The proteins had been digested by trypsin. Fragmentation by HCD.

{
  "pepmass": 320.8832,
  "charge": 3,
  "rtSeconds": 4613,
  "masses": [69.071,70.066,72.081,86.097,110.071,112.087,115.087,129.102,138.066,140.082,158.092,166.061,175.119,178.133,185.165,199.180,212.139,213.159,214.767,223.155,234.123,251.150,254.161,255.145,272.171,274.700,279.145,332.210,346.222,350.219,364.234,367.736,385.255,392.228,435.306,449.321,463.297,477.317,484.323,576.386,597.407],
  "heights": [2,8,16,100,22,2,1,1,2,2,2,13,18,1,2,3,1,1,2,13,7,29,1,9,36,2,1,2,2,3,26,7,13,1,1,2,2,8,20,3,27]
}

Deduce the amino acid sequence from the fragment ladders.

Precursor: m/z 320.8832; charge: 3+; neutral mass: 959.628 Da.

y-ion ladder, read starting at the C-terminus, from H2O plus a proton (19.018):
y1 175.119: +156.101 = R
y2 272.171: +97.052 = P
y3 385.255: +113.084 = L/I
y4 484.323: +99.068 = V
y5 597.407: +113.084 = L/I
Between the last y ion and the whole peptide (MH+): 363.23 = a gap that this step does not resolve

Reading the b ions from the N-terminus, with a proton (1.007) as the start:
b? 364.234: +363.227 = a gap that this step does not resolve
b? 477.317: +113.083 = L/I
b? 576.386: +99.069 = V
From the final b ion to the whole peptide (MH+ minus water): 366.24 = a gap that this step does not resolve

From these steps alone: [gap 363.227]LVLPR. Leu and Ile weigh the same, so both are written L.

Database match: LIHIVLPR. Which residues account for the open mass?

363.227 Da is LIH, whose residues add up to 363.227.
The peptide's calculated mass is 959.628 Da.

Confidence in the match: firm
Ion assignments: immonium P (70.066), immonium V (72.081), immonium L/I (86.097), immonium H (110.071), immonium R-NH3 (112.087), y(1)-NH3+ (158.092), y(1)+ (175.119), int IV-CO (185.165), a(2)+ (199.180), int IV (213.159), int IH-CO (223.155), int IH (251.150), y(2)-H2O+ (254.161), y(2)-NH3+ (255.145), y(2)+ (272.171), b(3)-H2O+ (346.222), int HIV (350.219), b(3)+ (364.234), y(6)++ (367.736), y(3)+ (385.255), a(4)+ (449.321), b(4)+ (477.317), y(4)+ (484.323), b(5)+ (576.386), y(5)+ (597.407)